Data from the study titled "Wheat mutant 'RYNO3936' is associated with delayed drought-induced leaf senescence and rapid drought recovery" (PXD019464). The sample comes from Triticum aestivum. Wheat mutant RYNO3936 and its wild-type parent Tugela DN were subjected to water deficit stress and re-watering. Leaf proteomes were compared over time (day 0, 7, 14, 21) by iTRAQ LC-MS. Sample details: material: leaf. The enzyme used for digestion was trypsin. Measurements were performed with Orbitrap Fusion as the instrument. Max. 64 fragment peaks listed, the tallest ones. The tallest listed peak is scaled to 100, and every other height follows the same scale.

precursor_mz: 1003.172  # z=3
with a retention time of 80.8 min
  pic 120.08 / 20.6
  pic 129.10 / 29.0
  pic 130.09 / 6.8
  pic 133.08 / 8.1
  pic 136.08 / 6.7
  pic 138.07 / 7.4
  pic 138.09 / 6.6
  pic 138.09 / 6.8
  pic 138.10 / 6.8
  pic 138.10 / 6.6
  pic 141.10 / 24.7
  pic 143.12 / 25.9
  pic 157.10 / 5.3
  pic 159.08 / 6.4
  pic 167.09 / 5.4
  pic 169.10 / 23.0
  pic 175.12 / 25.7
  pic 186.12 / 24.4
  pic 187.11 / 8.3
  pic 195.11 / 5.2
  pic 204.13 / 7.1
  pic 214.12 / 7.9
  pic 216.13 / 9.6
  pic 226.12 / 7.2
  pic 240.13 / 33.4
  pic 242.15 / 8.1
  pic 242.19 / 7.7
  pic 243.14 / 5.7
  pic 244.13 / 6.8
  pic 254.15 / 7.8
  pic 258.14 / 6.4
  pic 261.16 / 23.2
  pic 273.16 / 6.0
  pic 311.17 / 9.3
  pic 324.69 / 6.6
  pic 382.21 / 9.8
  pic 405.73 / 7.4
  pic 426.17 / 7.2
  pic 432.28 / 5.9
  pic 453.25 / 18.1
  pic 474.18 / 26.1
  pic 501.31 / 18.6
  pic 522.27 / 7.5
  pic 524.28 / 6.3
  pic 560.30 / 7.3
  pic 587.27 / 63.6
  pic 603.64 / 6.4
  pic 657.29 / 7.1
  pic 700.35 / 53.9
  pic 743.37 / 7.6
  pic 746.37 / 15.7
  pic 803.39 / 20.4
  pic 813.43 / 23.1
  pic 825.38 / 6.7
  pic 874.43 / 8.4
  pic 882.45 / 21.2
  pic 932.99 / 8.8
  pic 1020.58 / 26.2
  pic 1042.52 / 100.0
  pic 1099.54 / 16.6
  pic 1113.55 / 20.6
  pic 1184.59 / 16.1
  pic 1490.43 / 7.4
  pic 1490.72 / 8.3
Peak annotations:
| m/z | ion |
|---|---|
| 746.37 | y8 |
| 803.39 | y9 |
| 874.43 | y10 |
| 1042.52 | y12 |
| 1113.55 | y13 |
| 1184.59 | y14 |
| 244.13 | b2 |
| 474.18 | b4 |
| 587.27 | b5 |
| 700.35 | b6 |
| 813.43 | b7 |
| 129.10 | y1-H2O |
| 130.09 | y1-NH3 |
| 258.14 | y2-H2O |
| 226.12 | b2-H2O |
| 882.45 | b8-H2O |
| 216.13 | a2 |
| 141.10 | int. AP-CO |
| 157.10 | int. VG |
| 169.10 | int. AP |
| 187.11 | int. SV |
| 214.12 | int. AAA |
| 240.13 | int. APA |
| 311.17 | int. APAA |
| 382.21 | int. PAAAA |
| 453.25 | int. PAAAAA |
Sequences that fit:
1. [Carbamidomethyl]-SVDDLILSVGSGGGGAPAAAAAAPAAGGAAAAEEK (about even)
Measured neutral mass: 3006.494 Da